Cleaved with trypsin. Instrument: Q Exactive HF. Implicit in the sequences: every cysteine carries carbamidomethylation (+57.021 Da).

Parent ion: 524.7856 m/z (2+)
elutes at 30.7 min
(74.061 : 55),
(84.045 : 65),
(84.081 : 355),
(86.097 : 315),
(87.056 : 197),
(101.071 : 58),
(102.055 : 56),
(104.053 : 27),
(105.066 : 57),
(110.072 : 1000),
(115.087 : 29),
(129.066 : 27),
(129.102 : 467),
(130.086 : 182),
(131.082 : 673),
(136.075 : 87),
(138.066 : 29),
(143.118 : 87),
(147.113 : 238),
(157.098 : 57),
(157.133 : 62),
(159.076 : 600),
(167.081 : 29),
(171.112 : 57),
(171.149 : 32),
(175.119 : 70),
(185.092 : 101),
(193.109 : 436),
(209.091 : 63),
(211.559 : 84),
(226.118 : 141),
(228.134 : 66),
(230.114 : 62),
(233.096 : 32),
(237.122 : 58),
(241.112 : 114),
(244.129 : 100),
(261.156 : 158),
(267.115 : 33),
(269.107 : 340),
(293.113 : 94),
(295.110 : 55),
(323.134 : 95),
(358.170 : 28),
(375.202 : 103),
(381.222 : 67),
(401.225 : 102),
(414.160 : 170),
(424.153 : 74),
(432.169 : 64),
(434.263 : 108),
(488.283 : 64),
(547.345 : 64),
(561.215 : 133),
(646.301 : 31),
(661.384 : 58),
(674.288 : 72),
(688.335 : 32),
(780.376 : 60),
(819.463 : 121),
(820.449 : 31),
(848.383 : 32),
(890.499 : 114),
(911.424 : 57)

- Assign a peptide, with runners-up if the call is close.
  #1 SAAGTNLSTVK: 0.99

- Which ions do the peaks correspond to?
  immonium T 74.061, immonium K-NH3 84.081, immonium L/I 86.097, immonium N 87.056, y1-H2O 129.102, y1-NH3 130.086, a2 131.082, y1 147.113, b2 159.076, b3 230.114, y8-H2O(2+) 401.225, y4 434.263, y5 547.345, y6 661.384, y8 819.463, y9 890.499

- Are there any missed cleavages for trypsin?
  None.

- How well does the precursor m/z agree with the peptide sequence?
  Theory gives m/z 524.7853; the error is then +0.6 ppm.